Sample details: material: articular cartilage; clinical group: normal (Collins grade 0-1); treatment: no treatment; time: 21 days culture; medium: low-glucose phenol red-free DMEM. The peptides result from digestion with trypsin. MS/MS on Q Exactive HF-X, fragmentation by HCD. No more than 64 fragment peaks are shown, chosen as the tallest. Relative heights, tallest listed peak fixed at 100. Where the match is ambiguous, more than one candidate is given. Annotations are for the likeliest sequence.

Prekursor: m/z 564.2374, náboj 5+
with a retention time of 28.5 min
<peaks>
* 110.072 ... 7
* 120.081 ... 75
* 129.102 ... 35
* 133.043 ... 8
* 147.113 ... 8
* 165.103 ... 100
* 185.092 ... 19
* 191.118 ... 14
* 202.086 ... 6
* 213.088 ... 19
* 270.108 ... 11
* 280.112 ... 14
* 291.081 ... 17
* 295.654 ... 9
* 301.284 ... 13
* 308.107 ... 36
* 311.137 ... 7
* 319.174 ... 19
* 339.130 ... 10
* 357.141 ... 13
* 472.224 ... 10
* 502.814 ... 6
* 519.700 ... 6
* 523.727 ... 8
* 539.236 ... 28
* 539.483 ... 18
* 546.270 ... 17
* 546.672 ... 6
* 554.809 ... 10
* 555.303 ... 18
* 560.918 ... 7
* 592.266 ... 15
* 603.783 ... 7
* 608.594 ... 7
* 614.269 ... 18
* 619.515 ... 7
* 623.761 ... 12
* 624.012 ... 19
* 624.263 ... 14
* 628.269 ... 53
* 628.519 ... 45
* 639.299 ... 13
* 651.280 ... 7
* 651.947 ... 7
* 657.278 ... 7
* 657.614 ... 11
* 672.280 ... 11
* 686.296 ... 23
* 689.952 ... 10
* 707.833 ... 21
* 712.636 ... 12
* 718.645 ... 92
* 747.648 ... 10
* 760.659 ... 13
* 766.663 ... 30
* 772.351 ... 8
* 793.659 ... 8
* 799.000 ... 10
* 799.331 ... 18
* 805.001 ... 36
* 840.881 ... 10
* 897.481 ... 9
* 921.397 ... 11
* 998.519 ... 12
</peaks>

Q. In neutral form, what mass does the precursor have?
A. With 1.00728 as the proton mass, (m/z − 1.00728) × 5 = 2816.151 Da.

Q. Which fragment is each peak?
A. [(319.174, "y3"), (295.654, "y5++"), (546.270, "y9++"), (603.783, "y10++"), (639.299, "y11++"), (707.833, "y12++"), (472.224, "y12+++"), (772.351, "y13++"), (840.881, "y14++"), (560.918, "y14+++"), (614.269, "y15+++"), (657.278, "y16+++"), (686.296, "y17+++"), (718.645, "y18+++"), (747.648, "y19+++"), (766.663, "y20+++"), (805.001, "y21+++"), (502.814, "y22^5"), (308.107, "b2"), (280.112, "a2"), (185.092, "internal SP"), (213.088, "internal PD"), (270.108, "internal PDG"), (357.141, "internal PDGS"), (110.072, "immonium H"), (120.081, "immonium F"), (133.043, "immonium C(cam)"), (657.614, "y16+++ M+1")]

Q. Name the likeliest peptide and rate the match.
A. FC[+57.0215]PDGSPSEC[+57.0215]HEHADC[+57.0215]VLERDGSR
Est. probability: 99%
Alternatives: -